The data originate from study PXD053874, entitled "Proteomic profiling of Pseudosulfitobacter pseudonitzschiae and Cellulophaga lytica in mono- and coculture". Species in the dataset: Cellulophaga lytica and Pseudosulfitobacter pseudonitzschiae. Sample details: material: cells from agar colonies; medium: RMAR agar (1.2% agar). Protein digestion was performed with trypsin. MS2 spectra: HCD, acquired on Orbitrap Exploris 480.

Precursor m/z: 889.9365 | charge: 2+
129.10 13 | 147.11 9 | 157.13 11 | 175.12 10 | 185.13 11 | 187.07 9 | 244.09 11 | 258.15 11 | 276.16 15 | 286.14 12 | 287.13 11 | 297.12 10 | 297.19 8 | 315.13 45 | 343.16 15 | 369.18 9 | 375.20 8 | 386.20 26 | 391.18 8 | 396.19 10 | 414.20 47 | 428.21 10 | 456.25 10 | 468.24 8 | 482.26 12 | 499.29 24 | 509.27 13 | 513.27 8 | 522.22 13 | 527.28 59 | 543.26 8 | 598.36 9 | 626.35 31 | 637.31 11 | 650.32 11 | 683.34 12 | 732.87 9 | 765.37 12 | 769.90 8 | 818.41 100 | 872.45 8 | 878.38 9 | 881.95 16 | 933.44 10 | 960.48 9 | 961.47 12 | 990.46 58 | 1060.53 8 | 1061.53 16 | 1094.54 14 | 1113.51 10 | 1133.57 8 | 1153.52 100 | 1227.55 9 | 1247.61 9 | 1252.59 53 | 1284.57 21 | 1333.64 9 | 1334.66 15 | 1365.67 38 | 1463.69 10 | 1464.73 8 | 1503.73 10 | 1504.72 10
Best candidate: AGGEVLVYGDPAKMDEK
Assignment confidence: 99%
Share of listed intensity explained: 74% | Bonds covered: 12 of 16 | Stretches of unproven order: A1-E4, P11-A12
Matched peaks:
y7: 818.41
y10: 1153.52
b6: 527.28
y9: 990.46
y11: 1252.59
b5: 414.20
b4: 315.13
y12: 1365.67
b7: 626.35
a5: 386.20
a6: 499.29
y2: 276.16
internal GGEV: 343.16
b6-H2O: 509.27
y1-H2O: 129.10
y4: 522.22
b10: 961.47
internal GEV: 286.14
y12²⁺: 683.34
y2-H2O: 258.15
internal GGE: 244.09
y5: 650.32
a4: 287.13
b15 iso1: 1504.72
b5-H2O: 396.19
y8: 933.44
b15: 1503.73
b4-H2O: 297.12
y1: 147.11
y13²⁺: 732.87
a7: 598.36
internal GE: 187.07
y13: 1464.73
y3: 391.18
internal PAKMD: 543.26
internal PAK: 297.19